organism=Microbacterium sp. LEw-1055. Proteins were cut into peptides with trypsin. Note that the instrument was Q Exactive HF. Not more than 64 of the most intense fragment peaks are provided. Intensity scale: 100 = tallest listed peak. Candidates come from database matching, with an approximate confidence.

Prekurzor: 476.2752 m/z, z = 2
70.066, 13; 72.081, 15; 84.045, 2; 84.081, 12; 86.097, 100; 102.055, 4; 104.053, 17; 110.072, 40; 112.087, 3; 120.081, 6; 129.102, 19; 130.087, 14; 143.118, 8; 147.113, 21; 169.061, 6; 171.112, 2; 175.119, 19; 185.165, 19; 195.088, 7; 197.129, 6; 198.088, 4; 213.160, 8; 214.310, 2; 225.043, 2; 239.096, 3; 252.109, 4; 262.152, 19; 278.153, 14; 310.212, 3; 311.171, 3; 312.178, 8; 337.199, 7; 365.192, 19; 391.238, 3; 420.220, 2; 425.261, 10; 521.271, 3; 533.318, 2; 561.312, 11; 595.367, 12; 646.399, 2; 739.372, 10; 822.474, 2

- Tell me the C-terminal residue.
  Lysine (K)

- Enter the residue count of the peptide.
  It contains 9 residues.

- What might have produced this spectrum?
  HGGIPVIMK (confidence 0.99)

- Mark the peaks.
  70.066 [imm. P], 72.081 [imm. V], 84.081 [imm. K-NH3], 86.097 [imm. L/I], 104.053 [imm. M], 110.072 [imm. H], 129.102 [y1-H2O], 130.087 [y1-NH3], 143.118 [int. GI-CO], 147.113 [y1], 171.112 [int. GI], 185.165 [int. VI-CO], 195.088 [b2], 197.129 [int. PV], 213.160 [int. VI], 252.109 [b3], 278.153 [y2], 310.212 [int. IPV], 337.199 [a4], 365.192 [b4], 391.238 [y3], 533.318 [a6], 561.312 [b6]

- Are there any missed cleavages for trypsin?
  It has none.

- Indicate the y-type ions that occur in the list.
  y1, y2 and y3.

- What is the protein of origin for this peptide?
  Dihydroxy-acid dehydratase (ilvD, A0A4Y3QME5, Microbacterium testaceum), residues 337 to 345; it is shared, with other genes numbering 1.

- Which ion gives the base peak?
  That's imm. L/I at m/z 86.097, in other words the immonium ion of leucine or isoleucine.